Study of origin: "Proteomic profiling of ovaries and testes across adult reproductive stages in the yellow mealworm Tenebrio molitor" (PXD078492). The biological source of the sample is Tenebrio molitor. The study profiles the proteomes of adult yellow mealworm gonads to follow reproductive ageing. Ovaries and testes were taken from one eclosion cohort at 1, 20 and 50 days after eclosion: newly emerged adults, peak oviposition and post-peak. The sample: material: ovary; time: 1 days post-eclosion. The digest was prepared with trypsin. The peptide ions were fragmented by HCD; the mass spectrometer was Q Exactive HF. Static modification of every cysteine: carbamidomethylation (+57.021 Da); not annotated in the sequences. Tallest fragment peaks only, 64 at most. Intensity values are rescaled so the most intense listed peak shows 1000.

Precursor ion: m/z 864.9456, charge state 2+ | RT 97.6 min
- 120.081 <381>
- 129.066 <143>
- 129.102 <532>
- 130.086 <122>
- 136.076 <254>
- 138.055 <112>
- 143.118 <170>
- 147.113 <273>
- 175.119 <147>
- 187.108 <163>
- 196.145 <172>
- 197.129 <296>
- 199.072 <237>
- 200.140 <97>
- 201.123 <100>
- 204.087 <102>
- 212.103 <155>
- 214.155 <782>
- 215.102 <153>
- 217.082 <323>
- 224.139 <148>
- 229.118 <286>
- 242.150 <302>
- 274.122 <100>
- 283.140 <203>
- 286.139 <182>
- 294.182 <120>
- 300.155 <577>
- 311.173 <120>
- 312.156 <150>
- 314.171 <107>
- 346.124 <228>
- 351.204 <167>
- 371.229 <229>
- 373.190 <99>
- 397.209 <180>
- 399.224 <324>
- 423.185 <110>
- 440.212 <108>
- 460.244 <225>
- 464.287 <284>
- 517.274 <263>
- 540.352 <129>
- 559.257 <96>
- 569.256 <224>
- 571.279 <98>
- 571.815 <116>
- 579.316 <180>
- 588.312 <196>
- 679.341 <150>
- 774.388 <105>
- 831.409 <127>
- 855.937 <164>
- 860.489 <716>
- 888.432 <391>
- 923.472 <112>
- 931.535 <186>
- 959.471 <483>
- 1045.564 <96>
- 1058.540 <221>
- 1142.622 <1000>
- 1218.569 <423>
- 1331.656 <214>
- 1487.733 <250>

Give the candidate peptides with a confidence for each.
QISEEPNAPALDLGFK (prob. 0.99)

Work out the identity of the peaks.
y(1) 147.113
y(2) 294.182
y(3) 351.204
y(4) 464.287
y(5) 579.316
y(8) 860.489
y(10) 1045.564
y(11) 1142.622
y(11)^2 571.815
y(14) 1487.733
b(2) 242.150
y(1)-H2O 129.102
y(1)-NH3 130.086
b(2)-H2O 224.139
b(3)-H2O 311.173
b(3)-NH3 312.156
b(4)-H2O 440.212
b(5)-H2O 569.256
a(2) 214.155
parent-H2O^2 855.937
int PNA 283.140
int DLG 286.139
int SEE 346.124
int PALD 397.209
Imm-F 120.081
Probably mixed in: LDAVICVAGGWAGGNAAK, charge 2, m/z 865.44; its peaks: b(2) 229.118, b(3) 300.155, b(4) 399.224, y(6) 517.274, y(7) 588.312, y(8) 774.388, y(9) 831.409, y(10) 888.432, y(11) 959.471, y(12) 1058.540, y(13) 1218.569, y(14) 1331.656